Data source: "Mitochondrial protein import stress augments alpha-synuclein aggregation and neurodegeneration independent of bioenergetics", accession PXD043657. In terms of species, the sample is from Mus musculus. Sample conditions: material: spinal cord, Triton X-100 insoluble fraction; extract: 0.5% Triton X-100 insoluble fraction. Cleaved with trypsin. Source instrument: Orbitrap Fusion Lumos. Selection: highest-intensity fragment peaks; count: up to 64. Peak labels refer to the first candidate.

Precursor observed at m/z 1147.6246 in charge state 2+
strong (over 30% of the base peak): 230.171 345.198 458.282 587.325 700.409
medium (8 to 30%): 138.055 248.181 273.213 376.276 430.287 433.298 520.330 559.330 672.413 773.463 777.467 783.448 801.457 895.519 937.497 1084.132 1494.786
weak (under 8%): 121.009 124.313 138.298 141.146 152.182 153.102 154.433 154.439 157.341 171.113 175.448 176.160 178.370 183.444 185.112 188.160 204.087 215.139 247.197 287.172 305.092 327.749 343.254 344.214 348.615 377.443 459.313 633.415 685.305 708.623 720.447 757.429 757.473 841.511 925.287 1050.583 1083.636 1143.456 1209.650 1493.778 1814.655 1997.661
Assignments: 376.276 (y1), 433.298 (y2), 520.330 (y3), 633.415 (y4), 720.447 (y5), 777.467 (y6), 937.497 (y7), 1050.583 (y8), 1493.778 (y13), 345.198 (b1), 458.282 (b2), 587.325 (b3), 700.409 (b4), 801.457 (b5), 783.448 (b5-18), 430.287 (a2), 559.330 (a3), 672.413 (a4), 773.463 (a5), 215.139 (LT internal), 305.092 (C(+57.02)GS internal), 230.171 (tag ion), 1494.786 (y13 13C)
Suggested sequence: (+229.16)-DLELTPTSGTLC(+57.02)GSLSGK(+229.16), 99%
Mods: a TMT 6/10/11-plex tag on the N-terminus, carbamidomethylation on C12 and a TMT 6/10/11-plex tag on K18 | Error: +4.6 ppm | Matched intensity: 73% | Bonds covered: 13 of 17 | Protein's organism: Mus musculus | Order not shown by the fragments: P6-T10